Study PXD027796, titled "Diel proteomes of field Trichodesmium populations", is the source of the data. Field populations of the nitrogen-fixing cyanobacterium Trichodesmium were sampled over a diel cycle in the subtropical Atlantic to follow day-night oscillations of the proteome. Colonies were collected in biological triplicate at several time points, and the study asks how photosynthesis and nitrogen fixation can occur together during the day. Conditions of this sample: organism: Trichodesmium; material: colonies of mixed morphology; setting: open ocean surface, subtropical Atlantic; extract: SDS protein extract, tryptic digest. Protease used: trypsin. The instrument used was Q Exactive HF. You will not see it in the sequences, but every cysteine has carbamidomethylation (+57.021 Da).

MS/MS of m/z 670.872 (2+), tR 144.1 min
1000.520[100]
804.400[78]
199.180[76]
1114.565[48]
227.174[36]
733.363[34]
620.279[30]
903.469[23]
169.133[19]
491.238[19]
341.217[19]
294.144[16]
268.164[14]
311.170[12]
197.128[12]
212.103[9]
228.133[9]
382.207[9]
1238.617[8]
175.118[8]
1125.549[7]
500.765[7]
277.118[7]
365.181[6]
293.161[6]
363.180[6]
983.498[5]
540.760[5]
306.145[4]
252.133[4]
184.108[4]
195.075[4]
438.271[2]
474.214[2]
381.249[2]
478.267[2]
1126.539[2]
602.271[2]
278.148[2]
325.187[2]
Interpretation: LINPVAIEQGMR, almost certain, 99%
PTMs: none | Molecular formula: C58H101N17O17S | Matched intensity: 89% | Backbone bonds with an ion: 9 of 11 | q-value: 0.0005 | Observed mass: 1339.729 Da | Peptide ends: one end was not made by the enzyme
Peak annotations: 169.133 = internal PV-CO; 175.118 = y1; 184.108 = internal NP-CO; 197.128 = internal PV; 199.180 = a2; 212.103 = internal NP; 227.174 = b2; 228.133 = internal IN; 268.164 = internal PVA; 311.170 = internal NPV; 325.187 = internal INP; 341.217 = b3; 363.180 = y3; 381.249 = internal PVAI; 382.207 = internal NPVA; 438.271 = b4; 474.214 = y4-NH3; 491.238 = y4; 500.765 = y9++; 602.271 = y5-H2O; 620.279 = y5; 733.363 = y6; 804.400 = y7; 903.469 = y8; 983.498 = y9-NH3; 1000.520 = y9; 1114.565 = y10